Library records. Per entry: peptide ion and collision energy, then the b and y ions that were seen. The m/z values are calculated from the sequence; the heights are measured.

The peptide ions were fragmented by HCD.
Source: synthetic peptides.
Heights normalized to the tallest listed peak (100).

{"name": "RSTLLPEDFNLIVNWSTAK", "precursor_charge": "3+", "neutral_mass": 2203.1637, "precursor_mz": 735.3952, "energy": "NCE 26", "peak_list": [[147.113, 4, "y1"], [218.150, 2, "y2"], [319.198, 7, "y3"], [406.230, 11, "y4"], [456.743, 4, "b8++"], [458.272, 5, "b4"], [459.756, 4, "y8++"], [530.277, 7, "b9++"], [571.356, 76, "b5"], [587.299, 18, "b10++"], [592.309, 10, "y5"], [643.841, 58, "b11++"], [700.383, 5, "b12++"], [706.352, 34, "y6"], [749.917, 4, "b13++"], [797.452, 9, "b7"], [805.420, 100, "y7"], [817.415, 9, "y14++"], [899.978, 3, "b15++"], [912.479, 24, "b8"], [918.504, 60, "y8"], [1031.588, 16, "y9"], [1059.547, 11, "b9"], [1145.631, 7, "y10"], [1173.590, 29, "b10"], [1286.674, 23, "b11"], [1292.700, 2, "y11"]]}

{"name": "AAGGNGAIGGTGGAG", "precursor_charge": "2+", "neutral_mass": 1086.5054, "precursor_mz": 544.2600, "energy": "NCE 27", "peak_list": [[143.081, 34, "b2"], [147.076, 88, "y2"], [200.103, 16, "b3"], [204.098, 18, "y3"], [261.119, 38, "y4"], [419.188, 19, "y6"], [476.210, 100, "y7"], [499.226, 44, "b7"], [589.294, 39, "y8"], [612.310, 43, "b8"], [827.401, 22, "b11"], [941.444, 89, "b13"]]}

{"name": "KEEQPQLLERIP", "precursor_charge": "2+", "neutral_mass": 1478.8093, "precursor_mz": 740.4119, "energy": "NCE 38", "peak_list": [[116.071, 18, "y1"], [229.155, 2, "y2"], [258.145, 10, "b2"], [385.256, 19, "y3"], [387.187, 10, "b3"], [483.293, 2, "y8++"], [514.298, 10, "y4"], [515.246, 5, "b4"], [626.338, 7, "b10++"], [627.382, 14, "y5"], [740.466, 22, "y6"], [868.525, 13, "y7"], [965.578, 100, "y8"], [1093.636, 13, "y9"], [1222.679, 17, "y10"], [1351.722, 11, "y11"]]}

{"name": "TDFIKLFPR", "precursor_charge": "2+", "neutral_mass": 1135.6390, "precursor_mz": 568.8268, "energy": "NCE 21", "peak_list": [[217.082, 7, "b2"], [272.172, 16, "y2"], [364.150, 50, "b3"], [387.255, 8, "y6++"], [419.240, 38, "y3"], [460.789, 100, "y7++"], [477.234, 22, "b4"], [518.303, 13, "y8++"], [532.324, 42, "y4"], [660.419, 71, "y5"], [718.413, 25, "b6"], [773.503, 16, "y6"], [865.482, 10, "b7"]]}

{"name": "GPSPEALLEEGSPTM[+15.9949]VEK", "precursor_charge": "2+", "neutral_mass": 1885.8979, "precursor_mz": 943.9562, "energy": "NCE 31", "peak_list": [[147.113, 24, "y1"], [155.081, 34, "b2"], [242.114, 30, "b3"], [276.155, 22, "y2"], [339.166, 7, "b4"], [375.224, 19, "y3"], [468.209, 22, "b5"], [522.259, 16, "y4"], [539.246, 39, "b6"], [652.330, 57, "b7"], [720.360, 77, "y6"], [765.414, 42, "b8"], [807.392, 24, "y7"], [823.403, 89, "y15++"], [864.413, 88, "y8"], [894.457, 22, "b9"], [915.445, 8, "y17++"], [993.456, 70, "y9"], [1023.499, 16, "b10"], [1122.498, 100, "y10"], [1167.553, 13, "b12"], [1235.582, 99, "y11"], [1348.667, 56, "y12"], [1419.704, 31, "y13"], [1548.746, 10, "y14"], [1645.799, 14, "y15"], [1732.831, 14, "y16"]]}

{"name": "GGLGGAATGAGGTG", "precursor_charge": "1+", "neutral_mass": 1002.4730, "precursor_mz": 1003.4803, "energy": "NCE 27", "peak_list": [[228.134, 1, "b3"], [234.108, 1, "y3"], [285.156, 2, "b4"], [291.130, 3, "y4"], [342.177, 3, "b5"], [362.167, 6, "y5"], [413.214, 20, "b6"], [419.188, 18, "y6"], [484.251, 27, "b7"], [520.236, 100, "y7"], [585.299, 49, "b8"], [591.273, 52, "y8"], [642.321, 25, "b9"], [662.310, 10, "y9"], [713.358, 63, "b10"], [719.332, 12, "y10"], [770.379, 24, "b11"], [776.353, 21, "y11"], [827.401, 21, "b12"], [889.437, 8, "y12"], [928.448, 32, "b13"], [946.459, 2, "y13"]]}

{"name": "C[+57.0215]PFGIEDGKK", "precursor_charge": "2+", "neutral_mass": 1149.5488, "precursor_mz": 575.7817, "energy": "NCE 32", "peak_list": [[147.113, 41, "y1"], [258.091, 5, "b2"], [332.229, 15, "y3"], [405.159, 18, "b3"], [447.240, 10, "y8++"], [447.256, 10, "y4"], [462.181, 3, "b4"], [495.766, 19, "y9++"], [576.299, 100, "y5"], [689.383, 6, "y6"], [746.404, 29, "y7"], [819.334, 4, "b7"], [893.473, 25, "y8"], [990.525, 6, "y9"]]}

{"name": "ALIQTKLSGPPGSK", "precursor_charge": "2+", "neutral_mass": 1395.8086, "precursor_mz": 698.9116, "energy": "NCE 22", "peak_list": [[147.113, 7, "y1"], [185.128, 23, "b2"], [234.145, 5, "y2"], [291.166, 4, "y3"], [298.213, 17, "b3"], [388.219, 14, "y4"], [426.271, 13, "b4"], [435.756, 2, "y9++"], [485.272, 29, "y5"], [486.280, 7, "y10++"], [527.319, 20, "b5"], [542.293, 42, "y6"], [550.309, 39, "y11++"], [606.851, 100, "y12++"], [625.859, 6, "b13++"], [629.325, 41, "y7"], [655.414, 12, "b6"], [742.409, 51, "y8"], [768.498, 26, "b7"], [855.530, 21, "b8"], [870.504, 29, "y9"], [912.551, 15, "b9"], [971.552, 38, "y10"], [1009.604, 5, "b10"], [1099.611, 27, "y11"], [1163.678, 2, "b12"], [1212.695, 8, "y12"], [1250.710, 4, "b13"]]}

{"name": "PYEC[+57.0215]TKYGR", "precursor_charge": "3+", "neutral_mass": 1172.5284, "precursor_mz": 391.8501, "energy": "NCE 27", "peak_list": [[175.119, 6, "y1"], [198.106, 1, "y3++"], [232.140, 13, "y2"], [261.123, 7, "b2"], [262.153, 2, "y4++"], [312.677, 1, "y5++"], [390.166, 8, "b3"], [390.173, 8, "b6++"], [392.692, 29, "y6++"], [395.204, 51, "y3"], [457.213, 36, "y7++"], [523.299, 15, "y4"], [538.745, 100, "y8++"], [550.197, 3, "b4"], [624.346, 19, "y5"], [651.244, 1, "b5"], [784.377, 32, "y6"], [913.420, 7, "y7"]]}

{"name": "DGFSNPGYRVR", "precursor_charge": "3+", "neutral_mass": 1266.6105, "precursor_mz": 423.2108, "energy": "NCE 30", "peak_list": [[173.056, 5, "b2"], [175.119, 7, "y1"], [320.124, 1, "b3"], [325.690, 1, "y5++"], [374.217, 32, "y6++"], [431.238, 15, "y7++"], [474.754, 100, "y8++"], [548.288, 26, "y9++"], [576.799, 8, "y10++"], [650.373, 1, "y5"], [747.426, 4, "y6"]]}

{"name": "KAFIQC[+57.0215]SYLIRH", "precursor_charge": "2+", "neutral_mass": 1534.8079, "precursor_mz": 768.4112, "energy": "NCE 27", "peak_list": [[156.077, 59, "y1"], [200.139, 11, "b2"], [312.178, 39, "y2"], [347.208, 23, "b3"], [425.262, 23, "y3"], [460.292, 35, "b4"], [538.346, 19, "y4"], [538.769, 7, "y8++"], [588.350, 15, "b5"], [595.311, 6, "y9++"], [668.845, 45, "y10++"], [690.876, 68, "b11++"], [701.409, 12, "y5"], [704.364, 41, "y11++"], [788.441, 30, "y6"], [948.472, 63, "y7"], [998.476, 6, "b8"], [1076.531, 100, "y8"], [1111.560, 10, "b9"], [1189.615, 44, "y9"], [1224.645, 11, "b10"], [1336.683, 24, "y10"], [1380.746, 13, "b11"], [1407.720, 18, "y11"]]}